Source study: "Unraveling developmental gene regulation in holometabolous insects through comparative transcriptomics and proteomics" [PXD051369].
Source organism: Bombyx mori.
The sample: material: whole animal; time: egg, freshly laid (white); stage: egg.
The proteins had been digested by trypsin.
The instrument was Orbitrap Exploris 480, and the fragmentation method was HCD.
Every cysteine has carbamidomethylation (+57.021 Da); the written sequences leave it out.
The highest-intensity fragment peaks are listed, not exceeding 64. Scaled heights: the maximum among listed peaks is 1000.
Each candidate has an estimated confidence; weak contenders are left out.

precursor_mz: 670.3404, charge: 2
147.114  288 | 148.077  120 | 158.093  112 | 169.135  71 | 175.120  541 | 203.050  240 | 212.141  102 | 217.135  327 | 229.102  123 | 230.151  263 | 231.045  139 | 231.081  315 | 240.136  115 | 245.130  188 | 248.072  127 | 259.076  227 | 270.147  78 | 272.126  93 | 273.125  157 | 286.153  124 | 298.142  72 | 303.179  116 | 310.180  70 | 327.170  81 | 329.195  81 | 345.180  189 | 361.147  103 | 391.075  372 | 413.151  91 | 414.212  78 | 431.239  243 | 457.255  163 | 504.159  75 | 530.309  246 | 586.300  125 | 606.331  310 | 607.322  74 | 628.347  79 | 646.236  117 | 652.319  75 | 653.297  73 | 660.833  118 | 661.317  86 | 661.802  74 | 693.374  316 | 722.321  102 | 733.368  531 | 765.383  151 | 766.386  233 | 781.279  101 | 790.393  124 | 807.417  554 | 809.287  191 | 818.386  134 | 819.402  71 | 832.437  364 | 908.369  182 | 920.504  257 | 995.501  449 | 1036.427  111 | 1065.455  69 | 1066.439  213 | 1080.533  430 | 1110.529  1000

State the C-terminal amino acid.
Arginine [R].

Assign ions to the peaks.
1110.529: y9; 175.120: y1; 733.368: y6; 995.501: y8; 832.437: y7; 230.151: b2; 345.180: b3; 457.255: y4; 586.300: y5; 158.093: y1-NH3; 212.141: b2-H2O; 329.195: y3; 327.170: b3-H2O

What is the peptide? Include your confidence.
TKDYVFEQGPR
Reliability: confident, 99%

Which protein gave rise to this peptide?
Protoporphyrinogen oxidase (A0A8R2QV27), residues 49 to 59; it is shared, with other genes numbering 1.

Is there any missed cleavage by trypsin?
It contains 1, located after K2.

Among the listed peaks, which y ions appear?
y1, y3, y4, y5, y6, y7, y8 and y9.

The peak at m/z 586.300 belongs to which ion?
m/z 586.300 is identified as y5, representing the last 5 residues (EQGPR), charge 1+.